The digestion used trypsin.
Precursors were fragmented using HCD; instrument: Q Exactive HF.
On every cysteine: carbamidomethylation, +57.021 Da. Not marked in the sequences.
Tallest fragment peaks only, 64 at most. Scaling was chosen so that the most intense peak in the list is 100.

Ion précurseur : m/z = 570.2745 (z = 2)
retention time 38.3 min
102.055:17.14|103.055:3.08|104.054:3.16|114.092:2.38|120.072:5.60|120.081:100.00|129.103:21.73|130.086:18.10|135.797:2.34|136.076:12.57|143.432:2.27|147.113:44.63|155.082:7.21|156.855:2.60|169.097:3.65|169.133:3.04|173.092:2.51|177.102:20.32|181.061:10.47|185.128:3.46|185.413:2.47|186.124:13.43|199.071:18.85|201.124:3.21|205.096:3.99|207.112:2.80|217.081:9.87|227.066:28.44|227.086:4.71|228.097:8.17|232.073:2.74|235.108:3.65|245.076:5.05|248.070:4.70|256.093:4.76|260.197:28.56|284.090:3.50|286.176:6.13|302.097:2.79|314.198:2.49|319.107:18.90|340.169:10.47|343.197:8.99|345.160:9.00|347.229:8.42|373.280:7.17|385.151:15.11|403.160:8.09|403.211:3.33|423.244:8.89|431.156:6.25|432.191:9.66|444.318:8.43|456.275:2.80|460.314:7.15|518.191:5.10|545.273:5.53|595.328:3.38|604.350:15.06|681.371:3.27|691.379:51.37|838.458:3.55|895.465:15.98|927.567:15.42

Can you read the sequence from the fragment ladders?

The 2+ precursor ion, m/z 570.2745, has neutral mass 1138.534 Da.

Here is the y series, read from the C-terminus and starting from water plus a proton (19.018):
y1 147.113: +128.095 = K
y2 260.197: +113.084 = L/I
y3 373.280: +113.083 = L/I
y4 444.318: +71.038 = A
y5 604.350: +160.032 = C(+57.02)
y6 691.379: +87.029 = S
y7 838.458: +147.079 = F
y8 895.465: +57.007 = G
Subtracting the last y ion from MH+: 244.08 = a gap (could be D + E, or M(+15.99) + P, in either order)

The b ladder begins at 1.007 (a proton) and is read from the N-terminus:
b2 245.076: +244.069 = a gap (could be D + E, or M(+15.99) + P, in either order)
b3 302.097: +57.021 = G

So far the sequence reads [244.069]GFSCALLK, with masses in place of the unread parts. L is written for L/I.

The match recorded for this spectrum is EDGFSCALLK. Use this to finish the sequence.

244.069 = ED (calculated 244.070)
The whole peptide comes to 1138.533 Da, against 1138.534 measured.

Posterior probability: 0.99
Fragment annotation:
  102.055 a1+
  120.081 immonium F
  129.103 y1-H2O+
  130.086 y1-NH3+
  147.113 y1+
  177.102 internal-GF-CO
  185.128 internal-AL
  205.096 internal-GF
  207.112 internal-FS-CO
  217.081 a2+
  227.066 b2-H2O+
  232.073 internal-CA
  235.108 internal-FS
  245.076 b2+
  248.070 internal-SC
  260.197 y2+
  284.090 b3-H2O+
  302.097 b3+
  319.107 internal-SCA
  345.160 internal-CAL
  373.280 y3+
  431.156 b4-H2O+
  432.191 internal-SCAL
  444.318 y4+
  518.191 b5-H2O+
  604.350 y5+
  691.379 y6+
  838.458 y7+
  895.465 y8+